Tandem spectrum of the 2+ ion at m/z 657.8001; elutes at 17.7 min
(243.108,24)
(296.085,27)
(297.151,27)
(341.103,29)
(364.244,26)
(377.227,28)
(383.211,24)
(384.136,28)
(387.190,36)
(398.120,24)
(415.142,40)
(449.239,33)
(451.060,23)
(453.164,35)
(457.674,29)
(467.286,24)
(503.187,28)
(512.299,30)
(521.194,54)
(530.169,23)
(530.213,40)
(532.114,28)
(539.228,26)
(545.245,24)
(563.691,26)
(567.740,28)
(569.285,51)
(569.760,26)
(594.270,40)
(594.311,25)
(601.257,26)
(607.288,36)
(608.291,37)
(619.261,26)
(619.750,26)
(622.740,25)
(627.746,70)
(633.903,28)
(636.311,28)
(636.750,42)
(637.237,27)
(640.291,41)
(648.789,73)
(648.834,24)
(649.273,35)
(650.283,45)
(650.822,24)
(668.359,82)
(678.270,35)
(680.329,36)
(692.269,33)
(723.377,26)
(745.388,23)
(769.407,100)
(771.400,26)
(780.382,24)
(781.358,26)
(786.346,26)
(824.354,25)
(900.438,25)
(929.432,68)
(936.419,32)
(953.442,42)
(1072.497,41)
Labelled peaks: 383.211: y3, 569.285: y4, 668.359: y5, 769.407: y6, 900.438: y7, 1072.497: y9, 243.108: b2, 341.103: b3-NH3, 648.789: parent-H2O^2
Peptide call: QNDGMTVWHAR
P(correct): 99%
Modified residues: none
Chemical formula: C55H83N19O17S
Backbone bonds with an ion: 6 of 10
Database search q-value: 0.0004
Measured neutral mass: 1313.586 Da

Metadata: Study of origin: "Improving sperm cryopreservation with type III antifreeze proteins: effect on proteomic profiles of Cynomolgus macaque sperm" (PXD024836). The sample: organism: Macaca fascicularis; material: sperm. The protease here was trypsin. Mass spectrometer: timsTOF Pro.